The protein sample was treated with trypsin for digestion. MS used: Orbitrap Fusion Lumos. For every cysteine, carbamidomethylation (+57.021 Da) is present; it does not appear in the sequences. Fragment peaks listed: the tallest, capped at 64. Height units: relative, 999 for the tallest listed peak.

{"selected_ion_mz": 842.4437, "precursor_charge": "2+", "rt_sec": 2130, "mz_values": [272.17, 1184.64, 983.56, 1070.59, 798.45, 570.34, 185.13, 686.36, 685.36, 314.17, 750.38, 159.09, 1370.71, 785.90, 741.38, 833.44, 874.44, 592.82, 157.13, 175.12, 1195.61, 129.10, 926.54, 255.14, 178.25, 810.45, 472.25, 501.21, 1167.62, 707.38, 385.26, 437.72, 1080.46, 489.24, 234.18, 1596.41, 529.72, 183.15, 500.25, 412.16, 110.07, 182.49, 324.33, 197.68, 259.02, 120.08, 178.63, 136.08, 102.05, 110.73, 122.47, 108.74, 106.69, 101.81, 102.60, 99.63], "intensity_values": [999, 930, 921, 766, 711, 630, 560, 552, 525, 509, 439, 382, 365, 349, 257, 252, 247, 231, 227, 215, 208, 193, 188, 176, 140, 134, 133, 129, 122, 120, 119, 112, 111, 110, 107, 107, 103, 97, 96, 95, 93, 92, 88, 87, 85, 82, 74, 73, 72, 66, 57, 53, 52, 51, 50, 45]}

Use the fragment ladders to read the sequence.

With a charge of 2+, the precursor at m/z 842.4437 amounts to 1682.873 Da as a neutral molecule.

y ladder as read from the C-terminus, with water plus a proton (19.018) as the base:
y1 175.12: +156.10 = R
y2 272.17: +97.05 = P
y3 385.26: +113.09 = L/I
y5 570.34: +185.08 = possibly A + N, or G + Q (order not shown)
y6 685.36: +115.02 = D
y7 798.45: +113.09 = L/I
y8 926.54: +128.09 = K
y9 983.56: +57.02 = G
y10 1070.59: +87.03 = S
y11 1184.64: +114.05 = N
y12 1370.71: +186.07 = W
MH+ - last y ion: 313.17 = an open gap

Beginning at a proton (1.007), read the b ions from the N-terminus:
b2 185.13: +184.12 = possibly A + L/I (order not shown)
b3 314.17: +129.04 = E
b4 500.25: +186.08 = W

What the steps support is {184.12}EWNSGKLD{185.08}LPR; they leave the rest open. L is written for L/I.

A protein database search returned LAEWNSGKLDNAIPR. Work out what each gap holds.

LA accounts for the 184.12 gap (calc. 184.121).
NA accounts for the 185.08 gap (calc. 185.080).
The whole peptide comes to 1682.874 Da, against 1682.873 measured.

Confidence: almost certain
Annotated peaks:
  175.12 y1
  272.17 y2
  385.26 y3
  570.34 y5
  685.36 y6
  798.45 y7
  926.54 y8
  983.56 y9
  1070.59 y10
  1184.64 y11
  592.82 y11^2
  1370.71 y12
  750.38 y13^2
  785.90 y14^2
  185.13 b2
  314.17 b3
  500.25 b4
  255.14 y2-NH3
  1167.62 y11-NH3
  741.38 y13-H2O^2
  157.13 a2
  472.25 a4
  833.44 precursor-H2O^2
  501.21 int AEWN
  102.05 E immonium
  159.09 W immonium